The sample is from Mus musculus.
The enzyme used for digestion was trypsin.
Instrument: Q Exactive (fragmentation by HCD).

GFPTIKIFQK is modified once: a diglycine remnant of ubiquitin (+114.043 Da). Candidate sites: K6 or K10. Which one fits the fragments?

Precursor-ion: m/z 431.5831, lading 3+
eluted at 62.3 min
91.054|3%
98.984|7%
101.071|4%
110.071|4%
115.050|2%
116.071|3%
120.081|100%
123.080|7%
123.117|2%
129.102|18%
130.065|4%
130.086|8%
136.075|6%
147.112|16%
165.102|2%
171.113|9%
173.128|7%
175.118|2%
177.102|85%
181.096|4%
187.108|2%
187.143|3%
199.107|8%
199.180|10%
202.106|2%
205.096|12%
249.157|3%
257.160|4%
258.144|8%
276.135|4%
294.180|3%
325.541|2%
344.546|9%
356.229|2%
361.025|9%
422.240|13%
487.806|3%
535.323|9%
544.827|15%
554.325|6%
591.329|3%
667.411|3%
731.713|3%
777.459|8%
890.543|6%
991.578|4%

The site is K6: GFPTIK(+114.04)IFQK. The ions y1 at 147.112, y3 at 422.240 and y4 at 535.323 fit K6 and not K10.

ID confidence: confident
Ion assignments:
- immonium Q, 101.071
- immonium F, 120.081
- y1-H2O, 129.102
- y1-NH3, 130.086
- y1, 147.112
- int PT-CO, 171.113
- a2, 177.102
- int PT-H2O, 181.096
- int PT, 199.107
- b2, 205.096
- y2-H2O, 257.160
- y2-NH3, 258.144
- int FQ, 276.135
- int IK(+114.04), 356.229
- y3, 422.240
- y4, 535.323
- y8(2+), 544.827
- int PTIK(+114.04), 554.325
- int PTIK(+114.04)I, 667.411
- y5, 777.459
- y6, 890.543